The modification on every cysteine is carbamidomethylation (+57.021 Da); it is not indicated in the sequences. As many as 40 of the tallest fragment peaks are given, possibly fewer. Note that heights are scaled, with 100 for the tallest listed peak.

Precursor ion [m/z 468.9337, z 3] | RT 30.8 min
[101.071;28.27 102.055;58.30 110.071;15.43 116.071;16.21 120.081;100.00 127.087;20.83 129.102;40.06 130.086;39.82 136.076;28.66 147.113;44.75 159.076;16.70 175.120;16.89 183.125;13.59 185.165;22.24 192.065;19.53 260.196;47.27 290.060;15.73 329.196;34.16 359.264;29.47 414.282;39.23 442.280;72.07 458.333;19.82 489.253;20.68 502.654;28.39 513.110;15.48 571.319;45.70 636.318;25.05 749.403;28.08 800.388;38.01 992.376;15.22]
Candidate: RATLENDFVVLK
Confidence: confident
Theoretical neutral mass: 1403.7773 Da | Error: +1.4 ppm | Matched intensity: 64% | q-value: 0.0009 | Residues whose order the peaks leave open: R1-T3, N6-D7
Assigned peaks:
[101.071;28.27(?) 102.055;58.30(immonium E) 110.071;15.43(?) 116.071;16.21(?) 120.081;100.00(immonium F) 127.087;20.83(?) 129.102;40.06(y1-H2O) 130.086;39.82(y1-NH3) 136.076;28.66(?) 147.113;44.75(y1) 159.076;16.70(?) 175.120;16.89(?) 183.125;13.59(?) 185.165;22.24(?) 192.065;19.53(?) 260.196;47.27(y2) 290.060;15.73(?) 329.196;34.16(b3) 359.264;29.47(y3) 414.282;39.23(a4) 442.280;72.07(b4) 458.333;19.82(y4) 489.253;20.68(?) 502.654;28.39(?) 513.110;15.48(?) 571.319;45.70(b5) 636.318;25.05(?) 749.403;28.08(?) 800.388;38.01(b7) 992.376;15.22(?)]

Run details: For digestion, trypsin was used. Fragment spectra were generated by HCD and measured on Orbitrap Exploris 240.